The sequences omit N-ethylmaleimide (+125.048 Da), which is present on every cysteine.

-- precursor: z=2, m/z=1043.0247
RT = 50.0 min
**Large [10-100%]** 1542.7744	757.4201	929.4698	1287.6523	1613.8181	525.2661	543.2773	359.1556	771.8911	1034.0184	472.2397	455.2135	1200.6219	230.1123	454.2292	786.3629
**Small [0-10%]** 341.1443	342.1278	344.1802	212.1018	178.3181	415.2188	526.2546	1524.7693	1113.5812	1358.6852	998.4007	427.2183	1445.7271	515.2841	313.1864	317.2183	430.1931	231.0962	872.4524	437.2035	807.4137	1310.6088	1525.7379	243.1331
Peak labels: 317.2183 = y3 +AVK, 757.4201 = y8, 872.4524 = y9 +D, 929.4698 = y10 +G, 1113.5812 = y12 +AL, 1200.6219 = y13 +S, 1287.6523 = y14 +S, 1358.6852 = y15 +A, 1445.7271 = y16 +S, 1542.7744 = y17 +P, 771.8911 = y17++, 1613.8181 = y18 +A, 807.4137 = y18++, 230.1123 = b2 +QT, 359.1556 = b3 +E, 472.2397 = b4 +L, 543.2773 = b5 +A, 1524.7693 = y17-H2O, 1525.7379 = y17-NH3, 212.1018 = b2-H2O, 341.1443 = b3-H2O, 342.1278 = b3-NH3, 454.2292 = b4-H2O, 455.2135 = b4-NH3, 525.2661 = b5-H2O, 526.2546 = b5-NH3, 515.2841 = a5, 1034.0184 = precursor-H2O++, 231.0962 = int TE, 243.1331 = int EL, 344.1802 = int TEL, 415.2188 = int TELA, 430.1931 = int PSASS
Best hit: QTELAPSASSALGDPNGTAAVK
Estimated confidence: 99%
Calculated mass: 2084.0386 Da
Error: -1.8 ppm
Share of listed intensity explained: 92%
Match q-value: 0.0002
Source protein: Small rab GTPase Rab7a (FGENESH: predicted gene_6.158, A0A0K3CFT7)
Protein's organism: Rhodotorula toruloides
Order taken from the database: Q1-T2, A11-L12, P15-A19, A20-K22

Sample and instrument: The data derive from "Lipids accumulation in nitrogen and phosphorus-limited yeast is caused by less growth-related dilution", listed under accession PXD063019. Organisms in this study: Yarrowia lipolytica and Rhodotorula toruloides. The sample: strain: IFO0880; material: cells; method: label-free data-dependent acquisition, Orbitrap Fusion Lumos. The digest was prepared with trypsin. Fragmentation was done with HCD.